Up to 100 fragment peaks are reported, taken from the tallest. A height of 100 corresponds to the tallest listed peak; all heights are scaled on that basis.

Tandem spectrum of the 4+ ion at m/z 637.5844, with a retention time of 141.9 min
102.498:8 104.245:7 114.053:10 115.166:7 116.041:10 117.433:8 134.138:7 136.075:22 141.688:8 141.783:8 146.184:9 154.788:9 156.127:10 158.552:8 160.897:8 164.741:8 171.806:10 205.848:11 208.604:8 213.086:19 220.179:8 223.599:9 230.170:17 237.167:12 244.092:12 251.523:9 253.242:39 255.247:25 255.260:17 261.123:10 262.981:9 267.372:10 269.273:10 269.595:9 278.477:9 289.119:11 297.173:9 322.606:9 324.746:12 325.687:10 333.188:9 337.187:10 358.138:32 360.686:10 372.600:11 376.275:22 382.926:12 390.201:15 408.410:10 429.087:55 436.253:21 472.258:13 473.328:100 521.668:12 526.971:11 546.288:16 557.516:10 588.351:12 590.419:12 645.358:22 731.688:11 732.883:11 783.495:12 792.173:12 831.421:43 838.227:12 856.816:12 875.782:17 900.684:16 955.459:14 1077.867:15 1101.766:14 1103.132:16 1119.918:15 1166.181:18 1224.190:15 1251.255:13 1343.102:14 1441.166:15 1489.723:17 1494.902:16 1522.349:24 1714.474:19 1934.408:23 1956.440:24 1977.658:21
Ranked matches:
1) [TMT6plex]-C[Carbamidomethyl]VGVGEIDGAIYNPDGIDPK[TMT6plex], fairly confident
PTMs: a TMT 6/10/11-plex tag on the N-terminus, carbamidomethylation on C1 and a TMT 6/10/11-plex tag on K20
Calculated mass: 2546.3092 Da
Precursor mass error: -0.3 ppm
Share of listed intensity explained: 22%
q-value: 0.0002
Protein: Glutamate dehydrogenase (A0A3Q2DEG7)
Location: 280-299
Peaks accounted for: imm Y 136.075, whole tag 230.170, y2^2 237.167, internal DGA 244.092, y1 376.275, b1 390.201, y2 473.328, b3 546.288, y3 588.351, b4 645.358, b6 831.421

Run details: The sample was prepared from Cyprinodon variegatus. Experimental condition: run type: fraction series; material: liver; sex: male; TMT mix: 5 ethinyl estradiol 100 ng/L pools and 5 solvent control (DMSO) pools; time: 7 days exposure. Proteolysis was carried out with trypsin. The data come from LTQ Orbitrap Elite.